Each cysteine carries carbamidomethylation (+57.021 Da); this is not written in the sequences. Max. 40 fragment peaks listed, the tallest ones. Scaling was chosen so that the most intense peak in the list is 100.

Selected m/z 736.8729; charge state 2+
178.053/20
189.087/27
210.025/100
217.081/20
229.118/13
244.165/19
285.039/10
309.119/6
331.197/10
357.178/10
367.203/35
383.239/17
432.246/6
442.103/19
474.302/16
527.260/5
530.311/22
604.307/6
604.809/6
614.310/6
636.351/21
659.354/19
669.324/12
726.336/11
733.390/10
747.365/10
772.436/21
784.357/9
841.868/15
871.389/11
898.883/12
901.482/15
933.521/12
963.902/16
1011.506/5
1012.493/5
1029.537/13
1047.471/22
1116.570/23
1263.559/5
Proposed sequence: IDQSQEIEFHVK (prob. 0.99)
Elemental formula: C65H101N17O22
Calculated mass: 1471.7307 Da
Mass error: +0.4 ppm
Intensity explained: 26%
Bond coverage: 8 of 11
Species: Salmo salar
Measured neutral mass: 1471.731 Da
Fragment assignments: 229.118 (b2), 357.178 (b3), 383.239 (y3), 527.260 (internal-IEFH), 530.311 (y4), 614.310 (y10-NH3^2+), 659.354 (y5), 772.436 (y6), 901.482 (y7), 1029.537 (y8), 1116.570 (y9)

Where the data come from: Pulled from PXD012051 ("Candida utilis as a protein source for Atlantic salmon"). Species of origin: Salmo salar. Sample conditions: material: blood plasma. Protein digestion was performed with trypsin. Source instrument: Q Exactive.